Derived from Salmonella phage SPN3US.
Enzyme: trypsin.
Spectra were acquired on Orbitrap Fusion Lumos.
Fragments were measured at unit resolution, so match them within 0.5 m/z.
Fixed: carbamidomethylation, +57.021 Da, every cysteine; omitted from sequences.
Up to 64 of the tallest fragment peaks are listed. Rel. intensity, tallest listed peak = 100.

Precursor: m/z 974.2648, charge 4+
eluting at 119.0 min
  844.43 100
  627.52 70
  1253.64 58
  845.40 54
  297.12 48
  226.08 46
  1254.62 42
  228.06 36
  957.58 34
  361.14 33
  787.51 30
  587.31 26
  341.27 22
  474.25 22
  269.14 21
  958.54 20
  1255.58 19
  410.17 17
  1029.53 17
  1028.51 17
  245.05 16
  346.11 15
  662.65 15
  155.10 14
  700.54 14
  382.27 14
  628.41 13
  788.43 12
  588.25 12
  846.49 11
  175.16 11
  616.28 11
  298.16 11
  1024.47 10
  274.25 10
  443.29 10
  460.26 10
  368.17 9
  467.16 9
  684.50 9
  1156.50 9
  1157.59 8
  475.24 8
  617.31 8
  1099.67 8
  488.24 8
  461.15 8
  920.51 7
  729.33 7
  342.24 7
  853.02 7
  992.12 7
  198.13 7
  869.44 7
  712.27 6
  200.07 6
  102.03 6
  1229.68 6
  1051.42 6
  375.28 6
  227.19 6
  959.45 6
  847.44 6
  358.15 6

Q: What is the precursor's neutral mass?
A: With 1.00728 as the proton mass, (m/z − 1.00728) × 4 = 3893.030 Da.

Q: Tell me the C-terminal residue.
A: It is arginine (R).

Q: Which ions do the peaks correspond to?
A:
175.16,y1+
274.25,y2+
361.14,y3+
474.25,y4+
587.31,y5+
700.54,y6+
787.51,y7+
844.43,y8+
957.58,y9+
1028.51,y10+
1099.67,y11+
1253.64,y13+
627.52,y13++
228.06,b2+
341.27,b3+
488.24,b4+
616.28,b5+
729.33,b6+
1024.47,b9+
853.02,b16++
992.12,b18++
712.27,b6-NH3+
869.44,b8-H2O+
200.07,a2+
460.26,a4+
475.24,y4+ 13C
588.25,y5+ 13C
845.40,y8+ 13C
958.54,y9+ 13C
1254.62,y13+ 13C

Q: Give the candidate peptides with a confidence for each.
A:
* LNLFQLSAHPGIVQEGYDETDEIAPGAALGSLLLSVR [99%]

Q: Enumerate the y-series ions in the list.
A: y1, y2, y3, y4, y5, y6, y7, y8, y9, y10, y11 and y13.

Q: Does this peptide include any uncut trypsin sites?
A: No site was missed.

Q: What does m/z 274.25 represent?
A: The ion observed at m/z 274.25 is y2+. It represents the last 2 residues (VR), charge 1+.